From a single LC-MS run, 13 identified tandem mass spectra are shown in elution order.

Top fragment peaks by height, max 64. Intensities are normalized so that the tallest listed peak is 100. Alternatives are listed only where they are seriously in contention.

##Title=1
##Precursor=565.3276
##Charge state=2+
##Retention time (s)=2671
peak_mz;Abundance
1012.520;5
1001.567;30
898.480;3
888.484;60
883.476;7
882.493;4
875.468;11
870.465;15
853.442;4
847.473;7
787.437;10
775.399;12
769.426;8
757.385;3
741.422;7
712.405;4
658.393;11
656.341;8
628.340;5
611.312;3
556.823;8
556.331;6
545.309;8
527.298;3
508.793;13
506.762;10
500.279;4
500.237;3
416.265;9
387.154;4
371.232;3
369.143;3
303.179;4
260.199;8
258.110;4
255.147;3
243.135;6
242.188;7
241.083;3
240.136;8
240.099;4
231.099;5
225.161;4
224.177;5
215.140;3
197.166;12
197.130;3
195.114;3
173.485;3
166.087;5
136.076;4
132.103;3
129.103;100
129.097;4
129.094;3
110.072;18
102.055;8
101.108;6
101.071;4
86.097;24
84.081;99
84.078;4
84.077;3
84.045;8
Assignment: KLEEQLEKI (0.95); or KLQEEIEKI (0.05)
Molecular formula: C50H88N12O17; Bond coverage: 8 of 8; Organism: Homo sapiens; Measured neutral mass: 1128.641 Da; Order not shown by the fragments: none
Labelled peaks (first sequence): imm. E-H2O at 84.05, imm. K-NH3 at 84.08, imm. L/I at 86.10, imm. Q at 101.07, a1 at 101.11, imm. E at 102.06, y1 at 132.10, b2-H2O at 224.18, b2-NH3 at 225.16, b2 at 242.19, y2 at 260.20, int EEQ-H2O at 369.14, b3 at 371.23, int EEQ at 387.15, int LEEQ at 500.24, b4 at 500.28, prec-H2O++ at 556.33, prec-NH3++ at 556.82, b5-NH3 at 611.31, b5 at 628.34, b6 at 741.42, b7-NH3 at 853.44, b7 at 870.47, y7 at 888.48, y8 at 1001.57
Likely also present: KLTELEQRI (2+, m/z 565.33): y3 at 416.27, y4 at 545.31, y5 at 658.39, y6 at 787.44

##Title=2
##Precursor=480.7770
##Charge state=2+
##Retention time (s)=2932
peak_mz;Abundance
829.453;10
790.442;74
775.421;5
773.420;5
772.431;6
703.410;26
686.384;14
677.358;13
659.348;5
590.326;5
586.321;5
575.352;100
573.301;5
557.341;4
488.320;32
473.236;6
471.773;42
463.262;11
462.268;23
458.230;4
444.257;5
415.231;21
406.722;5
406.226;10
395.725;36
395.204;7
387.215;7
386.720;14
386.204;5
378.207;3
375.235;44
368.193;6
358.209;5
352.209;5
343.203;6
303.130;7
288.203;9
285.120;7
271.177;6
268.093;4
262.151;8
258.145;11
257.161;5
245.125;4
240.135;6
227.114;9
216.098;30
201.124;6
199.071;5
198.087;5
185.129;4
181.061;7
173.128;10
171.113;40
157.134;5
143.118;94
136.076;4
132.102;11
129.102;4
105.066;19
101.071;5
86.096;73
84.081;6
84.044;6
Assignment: GLSQSISRI (0.99)
Molecular formula: C40H73N13O14; Bond coverage: 7 of 8; Organism: Homo sapiens; Measured neutral mass: 959.539 Da; Order not shown by the fragments: G1-L2
Labelled peaks: imm. Q-NH3 at 84.04, imm. L/I at 86.10, imm. Q at 101.07, y1 at 132.10, a2 at 143.12, b2 at 171.11, int LS-CO at 173.13, int SQ-H2O at 198.09, int LS at 201.12, int SQ at 216.10, b3-H2O at 240.14, b3 at 258.15, y2-NH3 at 271.18, int SQS-H2O at 285.12, y2 at 288.20, int SQS at 303.13, y6-H2O++ at 343.20, y6++ at 352.21, y3-NH3 at 358.21, b4-H2O at 368.19, y3 at 375.24, b4 at 386.20, y7-H2O++ at 386.72, y7-NH3++ at 387.22, y7++ at 395.73, b8-H2O++ at 406.23, b8++ at 415.23, int SISR at 444.26, prec-H2O++ at 471.77, b5 at 473.24, y4 at 488.32, y5-H2O at 557.34, y5 at 575.35, b6 at 586.32, y6-NH3 at 686.38, y6 at 703.41, y7-H2O at 772.43, y7-NH3 at 773.42, y7 at 790.44, b8 at 829.45

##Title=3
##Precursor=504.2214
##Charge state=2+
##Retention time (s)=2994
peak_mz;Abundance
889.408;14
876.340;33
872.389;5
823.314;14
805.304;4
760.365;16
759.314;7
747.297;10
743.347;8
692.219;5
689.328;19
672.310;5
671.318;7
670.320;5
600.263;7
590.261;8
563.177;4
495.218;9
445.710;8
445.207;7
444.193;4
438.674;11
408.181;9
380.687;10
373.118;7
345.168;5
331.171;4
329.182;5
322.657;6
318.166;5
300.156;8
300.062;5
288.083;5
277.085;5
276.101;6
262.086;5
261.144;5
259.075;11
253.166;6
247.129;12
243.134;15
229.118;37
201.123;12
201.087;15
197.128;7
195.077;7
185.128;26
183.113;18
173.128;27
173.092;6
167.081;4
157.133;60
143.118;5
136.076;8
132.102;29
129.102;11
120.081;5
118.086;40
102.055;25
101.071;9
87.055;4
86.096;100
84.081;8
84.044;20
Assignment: ALDGDQM[Oxidation]EL (0.99)
Molecular formula: C40H66N10O18S; Bond coverage: 5 of 8; Organism: Homo sapiens; Measured neutral mass: 1006.428 Da; Order not shown by the fragments: A1-L2, G4-Q6
Labelled peaks: imm. E-H2O at 84.04, imm. L/I at 86.10, imm. Q at 101.07, imm. E at 102.06, y1 at 132.10, a2 at 157.13, b2 at 185.13, y2-H2O at 243.13, y2 at 261.14, int DGD at 288.08, b3 at 300.16, y3 at 408.18, prec-H2O++ at 495.22, b6 at 600.26, b7 at 747.30, y7-CH4SO at 759.31, y7-H2O at 805.30, y7 at 823.31, b8 at 876.34

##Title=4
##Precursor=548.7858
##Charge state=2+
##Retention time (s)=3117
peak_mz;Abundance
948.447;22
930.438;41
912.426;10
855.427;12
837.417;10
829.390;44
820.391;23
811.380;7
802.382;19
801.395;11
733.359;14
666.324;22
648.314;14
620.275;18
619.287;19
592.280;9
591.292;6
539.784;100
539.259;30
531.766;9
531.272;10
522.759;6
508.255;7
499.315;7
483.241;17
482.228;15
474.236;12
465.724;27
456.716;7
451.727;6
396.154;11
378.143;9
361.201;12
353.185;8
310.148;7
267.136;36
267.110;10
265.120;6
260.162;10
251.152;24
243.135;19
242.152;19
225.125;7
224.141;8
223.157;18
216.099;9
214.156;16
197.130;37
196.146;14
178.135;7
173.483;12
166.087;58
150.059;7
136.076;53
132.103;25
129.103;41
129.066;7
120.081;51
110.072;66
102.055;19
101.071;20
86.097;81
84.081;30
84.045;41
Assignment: QLEEHLSQL (0.90)
Molecular formula: C47H77N13O17; Bond coverage: 3 of 8; Organism: Homo sapiens; Measured neutral mass: 1095.557 Da; Order not shown by the fragments: Q1-L2, E3-S7
Labelled peaks: imm. E-H2O at 84.05, imm. L/I at 86.10, a1 at 101.07, imm. E at 102.06, imm. H at 110.07, y1 at 132.10, a2 at 214.16, int SQ at 216.10, int HL-CO at 223.16, b2-H2O at 224.14, b2-NH3 at 225.13, b2 at 242.15, y2-NH3 at 243.14, int HL at 251.15, y2 at 260.16, int EH at 267.11, b5-H2O++ at 310.15, b3-H2O at 353.19, int EEH-H2O at 378.14, int EEH at 396.15, b8-H2O++ at 474.24, b4-H2O at 482.23, b8++ at 483.24, prec-H2O++ at 539.78, b5-H2O at 619.29, b5-NH3 at 620.28, b6-NH3 at 733.36, b7-NH3 at 820.39, b7 at 837.42, y7 at 855.43, b8-NH3 at 948.45

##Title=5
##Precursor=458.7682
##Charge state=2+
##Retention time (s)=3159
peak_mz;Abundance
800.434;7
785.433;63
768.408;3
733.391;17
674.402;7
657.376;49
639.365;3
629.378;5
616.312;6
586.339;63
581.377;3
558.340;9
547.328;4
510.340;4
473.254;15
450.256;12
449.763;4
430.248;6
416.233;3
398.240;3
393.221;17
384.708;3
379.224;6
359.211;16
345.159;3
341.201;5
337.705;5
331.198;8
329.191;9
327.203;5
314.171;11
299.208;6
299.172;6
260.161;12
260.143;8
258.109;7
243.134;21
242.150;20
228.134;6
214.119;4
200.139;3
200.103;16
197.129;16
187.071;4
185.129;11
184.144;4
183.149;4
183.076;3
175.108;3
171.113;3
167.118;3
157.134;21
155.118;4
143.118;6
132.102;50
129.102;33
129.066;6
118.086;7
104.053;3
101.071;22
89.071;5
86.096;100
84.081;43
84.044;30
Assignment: KMVGGIAQI (0.99)
Molecular formula: C40H73N11O11S; Bond coverage: 7 of 8; Organism: Homo sapiens; Measured neutral mass: 915.522 Da; Order not shown by the fragments: K1-M2
Labelled peaks: imm. Q-NH3 at 84.04, imm. K-NH3 at 84.08, imm. L/I at 86.10, imm. Q at 101.07, imm. M at 104.05, y1 at 132.10, int GI-CO at 143.12, int GI at 171.11, int AQ at 200.10, int VGG at 214.12, int GGI at 228.13, y2-NH3 at 243.13, b2 at 260.14, y2 at 260.16, int GGIA at 299.17, y3-NH3 at 314.17, int VGGI at 327.20, b7++ at 329.19, y3 at 331.20, b3-H2O at 341.20, int MVGG at 345.16, b3 at 359.21, b8-NH3++ at 384.71, b8++ at 393.22, b4 at 416.23, prec-H2O++ at 449.76, prec-NH3++ at 450.26, b5 at 473.25, a6 at 558.34, b6 at 586.34, a7 at 629.38, b7-H2O at 639.37, b7 at 657.38, b8-NH3 at 768.41, b8 at 785.43
Likely also present: ALGEAMKVV (2+, m/z 459.26): y1 at 118.09, b2 at 185.13, b3 at 242.15, y5 at 547.33, y7 at 733.39, b8 at 800.43

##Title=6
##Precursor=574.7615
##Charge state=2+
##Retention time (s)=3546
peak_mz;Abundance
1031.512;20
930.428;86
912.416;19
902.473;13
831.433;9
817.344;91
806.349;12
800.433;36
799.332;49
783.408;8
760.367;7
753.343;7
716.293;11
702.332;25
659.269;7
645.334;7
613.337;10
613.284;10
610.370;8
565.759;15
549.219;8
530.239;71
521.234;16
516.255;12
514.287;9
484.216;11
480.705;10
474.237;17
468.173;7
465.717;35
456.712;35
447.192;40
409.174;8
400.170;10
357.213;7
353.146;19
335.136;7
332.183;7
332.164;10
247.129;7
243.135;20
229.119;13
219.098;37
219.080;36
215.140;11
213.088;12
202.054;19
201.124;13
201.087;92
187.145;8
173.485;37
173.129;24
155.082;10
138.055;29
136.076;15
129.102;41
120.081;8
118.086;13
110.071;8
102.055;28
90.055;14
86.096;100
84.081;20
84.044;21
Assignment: AM[Oxidation]IDPDGTLEA (0.99)
Molecular formula: C47H77N11O20S; Bond coverage: 8 of 10; Measured neutral mass: 1147.508 Da; Order not shown by the fragments: A1-M2, P5-D6
Labelled peaks: imm. E-H2O at 84.04, imm. L/I at 86.10, y1 at 90.06, imm. E at 102.06, b2-CH4SO at 155.08, int TL-CO at 187.15, y2-H2O at 201.09, int ID-CO at 201.12, int DP at 213.09, int TL at 215.14, b2 at 219.08, y2 at 219.10, int ID at 229.12, int LE at 243.14, b3 at 332.16, y3 at 332.18, b4 at 447.19, prec-H2O++ at 565.76, int PDGTLE at 613.28, b6 at 659.27, y7 at 702.33, b7 at 716.29, b8-CH4SO at 753.34, b8-H2O at 799.33, b8 at 817.34, b9-H2O at 912.42, b9 at 930.43

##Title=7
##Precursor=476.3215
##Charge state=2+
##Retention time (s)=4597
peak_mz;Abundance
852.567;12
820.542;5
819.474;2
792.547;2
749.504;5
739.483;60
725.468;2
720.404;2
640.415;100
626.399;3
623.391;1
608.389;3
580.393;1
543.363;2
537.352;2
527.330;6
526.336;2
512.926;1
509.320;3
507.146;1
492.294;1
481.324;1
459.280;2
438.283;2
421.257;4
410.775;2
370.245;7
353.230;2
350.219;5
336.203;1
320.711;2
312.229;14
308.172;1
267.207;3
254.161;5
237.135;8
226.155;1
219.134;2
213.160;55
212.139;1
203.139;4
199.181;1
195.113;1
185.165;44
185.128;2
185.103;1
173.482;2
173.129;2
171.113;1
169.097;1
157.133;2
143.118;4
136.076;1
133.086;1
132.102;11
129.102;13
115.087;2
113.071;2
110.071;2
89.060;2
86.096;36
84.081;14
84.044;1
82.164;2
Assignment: VLVPRLAAL (0.99)
Molecular formula: C45H82N12O10; Bond coverage: 6 of 8; Organism: Homo sapiens; Measured neutral mass: 950.628 Da; Order not shown by the fragments: R5-A7
Labelled peaks: imm. L/I at 86.10, y1 at 132.10, y2-H2O at 185.13, a2 at 185.17, y2 at 203.14, b2 at 213.16, int PR at 254.16, b3 at 312.23, y6++ at 320.71, int VPR at 353.23, y7++ at 370.25, b8++ at 410.78, int PRLA at 438.28, int PRLAA at 509.32, y5-NH3 at 526.34, y5 at 543.36, y6-NH3 at 623.39, y6 at 640.42, y7 at 739.48, b7 at 749.50, a8 at 792.55, b8 at 820.54, y8 at 852.57

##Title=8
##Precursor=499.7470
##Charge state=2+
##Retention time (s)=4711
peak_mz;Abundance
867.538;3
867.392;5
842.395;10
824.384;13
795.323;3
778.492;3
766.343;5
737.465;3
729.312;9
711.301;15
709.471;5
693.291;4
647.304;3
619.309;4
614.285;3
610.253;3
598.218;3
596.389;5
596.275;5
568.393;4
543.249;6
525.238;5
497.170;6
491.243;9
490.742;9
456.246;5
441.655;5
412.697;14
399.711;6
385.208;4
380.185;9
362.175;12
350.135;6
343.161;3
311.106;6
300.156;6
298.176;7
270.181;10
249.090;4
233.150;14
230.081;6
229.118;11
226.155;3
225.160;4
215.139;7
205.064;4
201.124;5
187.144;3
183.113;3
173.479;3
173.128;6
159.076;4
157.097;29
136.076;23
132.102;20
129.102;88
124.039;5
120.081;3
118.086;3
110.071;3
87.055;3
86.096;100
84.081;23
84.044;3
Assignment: GVIDAYM[Oxidation]TL (0.99)
Molecular formula: C44H71N9O15S; Bond coverage: 7 of 8; Organism: Homo sapiens; Measured neutral mass: 997.479 Da; Order not shown by the fragments: G1-V2
Labelled peaks: imm. L/I at 86.10, a2 at 129.10, y1 at 132.10, imm. Y at 136.08, b2 at 157.10, int ID-CO at 201.12, y2-H2O at 215.14, int ID at 229.12, y2 at 233.15, int M[Oxidation]T at 249.09, b3 at 270.18, int IDA at 300.16, int YM[Oxidation] at 311.11, int DAY at 350.14, y3-H2O at 362.18, y3 at 380.19, b4 at 385.21, b5 at 456.25, prec-H2O++ at 490.74, prec-H2O++ isotope at 491.24, int DAYM[Oxidation] at 497.17, y4-H2O at 525.24, y4 at 543.25, y5-H2O at 596.28, y5 at 614.29, b6 at 619.31, y6-H2O at 711.30, y6 at 729.31, b7 at 766.34, y7-H2O at 824.38, y7 at 842.40, b8 at 867.39

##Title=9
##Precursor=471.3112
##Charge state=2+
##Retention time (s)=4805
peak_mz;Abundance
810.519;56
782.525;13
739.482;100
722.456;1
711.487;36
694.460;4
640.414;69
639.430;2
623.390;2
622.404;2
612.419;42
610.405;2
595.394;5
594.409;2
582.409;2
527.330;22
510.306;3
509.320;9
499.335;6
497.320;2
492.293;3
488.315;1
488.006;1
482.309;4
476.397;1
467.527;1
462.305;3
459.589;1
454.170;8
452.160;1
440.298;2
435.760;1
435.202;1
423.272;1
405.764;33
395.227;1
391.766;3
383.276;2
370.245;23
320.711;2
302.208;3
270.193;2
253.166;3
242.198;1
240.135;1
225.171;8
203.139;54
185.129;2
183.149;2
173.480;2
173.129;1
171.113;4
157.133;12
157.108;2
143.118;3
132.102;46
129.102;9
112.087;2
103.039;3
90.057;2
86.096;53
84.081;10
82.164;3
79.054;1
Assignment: RILGSLVAI (0.99)
Molecular formula: C43H80N12O11; Bond coverage: 7 of 8; Organism: Homo sapiens; Measured neutral mass: 940.608 Da; Order not shown by the fragments: R1-I2
Labelled peaks: imm. L/I at 86.10, imm. R-NH3 at 112.09, y1 at 132.10, int LG-CO at 143.12, int LG at 171.11, y2-H2O at 185.13, y2 at 203.14, a2 at 242.20, b2-NH3 at 253.17, b2 at 270.19, y3 at 302.21, b6++ at 320.71, b7++ at 370.25, b3 at 383.28, b8++ at 405.76, b4-NH3 at 423.27, b4 at 440.30, prec-H2O++ at 462.31, a5 at 499.34, b5-H2O at 509.32, b5-NH3 at 510.31, b5 at 527.33, a6 at 612.42, b6-H2O at 622.40, b6-NH3 at 623.39, b6 at 640.41, a7 at 711.49, b7-NH3 at 722.46, b7 at 739.48, a8 at 782.53, b8 at 810.52

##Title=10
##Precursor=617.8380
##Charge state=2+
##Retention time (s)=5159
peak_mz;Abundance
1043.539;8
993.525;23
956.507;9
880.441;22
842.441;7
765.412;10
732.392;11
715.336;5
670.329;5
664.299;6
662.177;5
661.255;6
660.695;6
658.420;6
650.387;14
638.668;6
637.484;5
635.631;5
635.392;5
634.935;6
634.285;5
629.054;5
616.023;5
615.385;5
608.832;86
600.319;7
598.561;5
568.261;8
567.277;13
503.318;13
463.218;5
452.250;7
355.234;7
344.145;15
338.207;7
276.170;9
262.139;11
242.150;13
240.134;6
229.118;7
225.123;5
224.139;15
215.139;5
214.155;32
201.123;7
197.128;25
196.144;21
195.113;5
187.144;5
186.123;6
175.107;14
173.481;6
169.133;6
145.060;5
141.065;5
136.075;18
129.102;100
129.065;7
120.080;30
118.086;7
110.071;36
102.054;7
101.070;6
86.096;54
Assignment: QLLDDFKISGV (0.99)
Molecular formula: C56H91N13O18; Bond coverage: 8 of 10; Organism: Homo sapiens; Measured neutral mass: 1233.661 Da; Order not shown by the fragments: Q1-L2, K7-I8
Labelled peaks: imm. L/I at 86.10, a1 at 101.07, y1 at 118.09, imm. F at 120.08, int SG at 145.06, y2 at 175.11, int IS at 201.12, a2 at 214.16, b2-H2O at 224.14, b2-NH3 at 225.12, int LD at 229.12, b2 at 242.15, y3 at 262.14, int FK at 276.17, b3-NH3 at 338.21, int LDD at 344.15, b3 at 355.23, b4-H2O at 452.25, y5 at 503.32, b5-H2O at 567.28, b5-NH3 at 568.26, prec-H2O++ at 608.83, y6 at 650.39, y7 at 765.41, b7-H2O at 842.44, y8 at 880.44, b8-NH3 at 956.51, y9 at 993.53, b9-NH3 at 1043.54

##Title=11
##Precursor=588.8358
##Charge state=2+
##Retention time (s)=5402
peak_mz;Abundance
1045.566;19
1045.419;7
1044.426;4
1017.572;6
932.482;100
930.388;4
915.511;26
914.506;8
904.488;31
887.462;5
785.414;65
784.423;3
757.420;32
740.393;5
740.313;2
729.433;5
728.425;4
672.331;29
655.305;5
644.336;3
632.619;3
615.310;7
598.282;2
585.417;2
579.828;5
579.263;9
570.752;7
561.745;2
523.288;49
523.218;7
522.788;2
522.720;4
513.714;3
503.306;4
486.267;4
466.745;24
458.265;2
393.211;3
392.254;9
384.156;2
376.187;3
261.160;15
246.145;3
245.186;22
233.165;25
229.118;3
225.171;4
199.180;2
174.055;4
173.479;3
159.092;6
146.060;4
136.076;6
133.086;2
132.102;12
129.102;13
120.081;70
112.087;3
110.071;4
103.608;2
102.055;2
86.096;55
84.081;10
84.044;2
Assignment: RLSEEGIFLL (0.99)
Molecular formula: C54H89N13O16; Bond coverage: 6 of 9; Organism: Homo sapiens; Measured neutral mass: 1175.657 Da; Order not shown by the fragments: R1-E4
Labelled peaks: imm. E-H2O at 84.04, imm. L/I at 86.10, imm. E at 102.06, imm. R-NH3 at 112.09, imm. F at 120.08, y1 at 132.10, int IF-CO at 233.17, y2 at 245.19, int IF at 261.16, y3 at 392.25, b7++ at 393.21, b8++ at 466.75, b4 at 486.27, b9++ at 523.29, prec-H2O++ at 579.83, b5-NH3 at 598.28, b5 at 615.31, a6 at 644.34, b6-NH3 at 655.31, b6 at 672.33, a7 at 757.42, b7 at 785.41, a8 at 904.49, b8 at 932.48, a9 at 1017.57, b9 at 1045.57

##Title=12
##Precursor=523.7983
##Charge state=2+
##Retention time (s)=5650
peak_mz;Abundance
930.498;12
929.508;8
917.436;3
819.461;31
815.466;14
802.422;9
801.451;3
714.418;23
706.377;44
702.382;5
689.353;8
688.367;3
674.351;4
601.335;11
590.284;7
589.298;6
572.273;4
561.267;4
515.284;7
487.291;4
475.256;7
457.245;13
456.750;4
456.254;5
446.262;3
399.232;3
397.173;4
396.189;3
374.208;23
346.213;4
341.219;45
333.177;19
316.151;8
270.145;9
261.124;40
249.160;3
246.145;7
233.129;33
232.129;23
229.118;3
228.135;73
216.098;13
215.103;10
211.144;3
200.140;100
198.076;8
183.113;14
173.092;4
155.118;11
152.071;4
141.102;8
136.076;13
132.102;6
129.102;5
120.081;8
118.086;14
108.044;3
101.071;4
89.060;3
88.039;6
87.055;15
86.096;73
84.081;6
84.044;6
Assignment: NIIPYITNV (0.99)
Molecular formula: C49H79N11O14; Bond coverage: 6 of 8; Organism: Homo sapiens; Measured neutral mass: 1045.582 Da; Order not shown by the fragments: N1-I2, P4-Y5
Labelled peaks: imm. L/I at 86.10, a1 at 87.06, y1 at 118.09, imm. Y at 136.08, a2 at 200.14, int IP at 211.14, y2-NH3 at 215.10, int TN at 216.10, b2 at 228.14, y2 at 232.13, int PY-CO at 233.13, int PY at 261.12, y3-NH3 at 316.15, y3 at 333.18, b3 at 341.22, int IPY at 374.21, y4 at 446.26, int PYIT at 475.26, int IIPY at 487.29, prec-NH3++ at 515.28, int PYITN at 589.30, b5 at 601.34, y6-H2O at 688.37, y6-NH3 at 689.35, y6 at 706.38, b6 at 714.42, y7-H2O at 801.45, b7 at 815.47, y7 at 819.46, b8 at 929.51

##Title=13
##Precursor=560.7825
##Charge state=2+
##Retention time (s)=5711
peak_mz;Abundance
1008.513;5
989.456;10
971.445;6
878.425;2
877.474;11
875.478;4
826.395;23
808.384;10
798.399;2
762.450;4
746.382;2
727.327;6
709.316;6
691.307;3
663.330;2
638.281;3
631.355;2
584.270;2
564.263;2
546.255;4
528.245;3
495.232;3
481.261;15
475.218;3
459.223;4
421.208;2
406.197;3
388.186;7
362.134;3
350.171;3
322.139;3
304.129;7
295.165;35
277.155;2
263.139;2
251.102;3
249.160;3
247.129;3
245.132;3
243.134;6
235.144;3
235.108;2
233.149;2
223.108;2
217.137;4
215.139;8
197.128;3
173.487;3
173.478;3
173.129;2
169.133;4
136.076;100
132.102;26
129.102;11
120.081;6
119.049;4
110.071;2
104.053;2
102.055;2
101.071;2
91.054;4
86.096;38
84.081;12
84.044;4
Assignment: ELYASYVYL (0.99)
Molecular formula: C55H77N9O16; Bond coverage: 6 of 8; Measured neutral mass: 1119.550 Da; Order not shown by the fragments: E1-L2, A4-S5
Labelled peaks: imm. E-H2O at 84.04, imm. L/I at 86.10, a1 at 102.06, y1 at 132.10, imm. Y at 136.08, a2 at 215.14, int SY-CO at 223.11, int YA at 235.11, int YV-CO at 235.14, b2 at 243.13, int SY at 251.10, int YV at 263.14, y2-H2O at 277.16, y2 at 295.17, int YAS-H2O at 304.13, int YAS at 322.14, int SYV at 350.17, b3-H2O at 388.19, b3 at 406.20, int ASYV at 421.21, b4-H2O at 459.22, b5-H2O at 546.26, b5 at 564.26, b6-H2O at 709.32, b6 at 727.33, a7 at 798.40, b7-H2O at 808.38, b7 at 826.40, y7 at 878.43, b8-H2O at 971.45, b8 at 989.46

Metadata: Species sampled: Homo sapiens. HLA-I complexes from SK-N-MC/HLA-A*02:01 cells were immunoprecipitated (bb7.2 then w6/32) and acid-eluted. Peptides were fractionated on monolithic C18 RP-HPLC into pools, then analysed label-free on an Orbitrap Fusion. The sample: run type: fraction series; strain: SK-N-MC expressing HLA-A*02:01; material: cells; health: Ewing sarcoma; treatment: interferon gamma; dose: 100 IU/mL; time: 24 h; extract: HLA class I peptides (bb7.2 immunoprecipitation); fraction: 8. Protease: none. Instrument: Orbitrap Fusion; fragmentation: HCD.